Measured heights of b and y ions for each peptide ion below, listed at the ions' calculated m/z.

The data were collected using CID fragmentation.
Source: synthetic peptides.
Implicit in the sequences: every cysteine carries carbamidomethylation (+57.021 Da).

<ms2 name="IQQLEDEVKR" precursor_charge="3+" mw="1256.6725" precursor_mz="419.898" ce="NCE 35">
<masses>175.119 201.645 242.150 266.166 303.214 323.680 370.208 388.201 402.282 444.743 508.772 531.325 572.801 646.352 775.394</masses>
<heights>2.9 2.9 29.4 1.5 1.5 11.8 4.4 7.4 4.4 17.7 100.0 1.5 41.2 1.5 2.9</heights>
<annotation>"y1" "y3++" "b2" "y4++" "y2" "y5++" "b3" "y6++" "y3" "y7++" "y8++" "y4" "y9++" "y5" "y6"</annotation>
</ms2>

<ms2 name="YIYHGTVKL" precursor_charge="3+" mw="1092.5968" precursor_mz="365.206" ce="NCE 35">
<masses>132.102 260.197 277.155 289.142 327.700 359.265 409.232 465.774 481.758 517.334</masses>
<heights>2.0 1.0 11.0 3.0 5.0 4.0 100.0 27.0 7.0 5.0</heights>
<annotation>"y1" "y2" "b2" "b4++" "y6++" "y3" "y7++" "y8++" "b8++" "y5"</annotation>
</ms2>

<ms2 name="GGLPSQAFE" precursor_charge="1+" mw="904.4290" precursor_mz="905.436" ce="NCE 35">
<masses>295.129 494.225 540.278 611.315 678.309 758.383 791.393 848.415</masses>
<heights>2.0 3.0 11.0 27.0 100.0 62.0 9.0 1.0</heights>
<annotation>"y2" "y4" "b6" "b7" "y6" "b8" "y7" "y8"</annotation>
</ms2>

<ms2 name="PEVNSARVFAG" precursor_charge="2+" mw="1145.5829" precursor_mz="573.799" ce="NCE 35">
<masses>227.103 294.145 326.171 354.195 377.696 393.213 411.217 427.230 440.214 460.751 500.764 525.272 527.246 536.283 549.314 598.283 620.352 707.383 754.384 821.426 853.453 920.495 1000.521 1049.537</masses>
<heights>48.0 5.0 24.0 2.0 23.0 2.0 2.0 42.0 30.0 29.0 86.0 2.0 23.0 57.0 14.0 2.0 26.0 36.0 17.0 82.0 30.0 100.0 12.0 12.0</heights>
<annotation>"b2" "y3" "b3" "y7++" "b7++" "y4" "y8++" "b8++" "b4" "y9++" "b9++" "y10++" "b5" "b10++" "y5" "b6" "y6" "y7" "b7" "y8" "b8" "y9" "b9" "y10"</annotation>
</ms2>

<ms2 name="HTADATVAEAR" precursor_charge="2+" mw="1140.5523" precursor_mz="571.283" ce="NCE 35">
<masses>239.114 246.156 359.198 425.178 446.236 496.215 545.304 646.352 717.389 832.416 896.411 903.453 1004.501</masses>
<heights>45.5 18.2 27.3 18.2 18.2 9.1 9.1 9.1 36.4 27.3 18.2 100.0 54.5</heights>
<annotation>"b2" "y2" "y7++" "b4" "y4" "b5" "y5" "y6" "y7" "y8" "b9" "y9" "y10"</annotation>
</ms2>